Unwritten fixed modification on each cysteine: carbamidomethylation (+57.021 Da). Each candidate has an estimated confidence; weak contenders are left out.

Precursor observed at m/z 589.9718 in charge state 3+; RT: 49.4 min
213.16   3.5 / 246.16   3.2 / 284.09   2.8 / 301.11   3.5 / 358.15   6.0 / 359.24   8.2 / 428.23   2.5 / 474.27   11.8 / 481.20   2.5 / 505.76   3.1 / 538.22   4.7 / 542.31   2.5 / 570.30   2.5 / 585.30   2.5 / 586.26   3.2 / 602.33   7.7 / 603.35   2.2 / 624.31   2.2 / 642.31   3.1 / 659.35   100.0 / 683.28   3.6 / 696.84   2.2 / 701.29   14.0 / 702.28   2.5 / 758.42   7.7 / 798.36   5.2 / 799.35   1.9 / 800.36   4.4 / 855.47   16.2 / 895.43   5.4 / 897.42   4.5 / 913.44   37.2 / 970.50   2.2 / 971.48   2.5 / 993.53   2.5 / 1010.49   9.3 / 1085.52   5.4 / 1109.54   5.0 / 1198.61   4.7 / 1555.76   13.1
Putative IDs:
1. IVYGHLDDPVGQDIAR - 0.99
Calculated mass: 1766.8951 Da; Matched intensity: 80%; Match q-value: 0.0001; Residues whose order the peaks leave open: I1-V2, G4-H5, A15-R16
Marked peaks: y2 = 246.16, y3 = 359.24, y4 = 474.27, y5 = 602.33, y6 = 659.35, y7 = 758.42, y8 = 855.47, y9 = 970.50, y10 = 1085.52, y11 = 1198.61, y13^2+ = 696.84, y14 = 1555.76, b2 = 213.16, b5 = 570.30, b8 = 913.44, b9 = 1010.49, b10 = 1109.54, y5-17 = 585.30, y6-17 = 642.31, b8-18 = 895.43, a5 = 542.31, internal YGH = 358.15, internal HLDD = 481.20

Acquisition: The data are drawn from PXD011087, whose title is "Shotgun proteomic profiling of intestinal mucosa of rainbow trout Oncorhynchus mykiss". This one is from Oncorhynchus mykiss. Sample conditions: material: posterior intestinal mucosa; treatment: mock exposure (sterile tryptic soya broth); time: 3 days post exposure; extract: FASP tryptic digest. Enzymatic digestion was performed using trypsin. The mass spectrometer was TripleTOF 5600.